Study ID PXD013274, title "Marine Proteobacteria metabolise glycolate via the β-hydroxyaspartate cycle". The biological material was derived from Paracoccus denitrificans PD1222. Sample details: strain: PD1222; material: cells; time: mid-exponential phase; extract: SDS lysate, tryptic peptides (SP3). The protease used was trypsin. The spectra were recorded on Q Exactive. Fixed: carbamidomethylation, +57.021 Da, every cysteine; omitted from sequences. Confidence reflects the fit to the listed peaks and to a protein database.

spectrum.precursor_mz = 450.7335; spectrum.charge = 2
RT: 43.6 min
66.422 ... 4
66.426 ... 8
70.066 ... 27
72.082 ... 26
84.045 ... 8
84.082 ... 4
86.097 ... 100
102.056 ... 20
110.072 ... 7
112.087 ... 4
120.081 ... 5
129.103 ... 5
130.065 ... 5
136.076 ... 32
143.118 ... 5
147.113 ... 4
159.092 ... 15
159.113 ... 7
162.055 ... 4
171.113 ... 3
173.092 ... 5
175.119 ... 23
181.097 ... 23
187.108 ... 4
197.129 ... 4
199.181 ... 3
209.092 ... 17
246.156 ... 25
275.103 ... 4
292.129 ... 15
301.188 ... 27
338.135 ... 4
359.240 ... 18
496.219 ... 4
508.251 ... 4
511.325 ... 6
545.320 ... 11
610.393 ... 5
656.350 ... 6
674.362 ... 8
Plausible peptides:
- EPEWLAR, 99%
Cleavages seen: 5 of 6
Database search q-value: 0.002
Protein's organism: Paracoccus denitrificans
Measured neutral mass: 899.452 Da
Order not shown by the fragments: E1-P2
Assignments:
70.066 immonium P
84.045 immonium E-H2O
86.097 immonium L/I
102.056 a1
112.087 immonium R-NH3
159.092 immonium W
175.119 y1
209.092 b2-H2O
246.156 y2
338.135 b3-H2O
359.240 y3
545.320 y4
656.350 y5-H2O
674.362 y5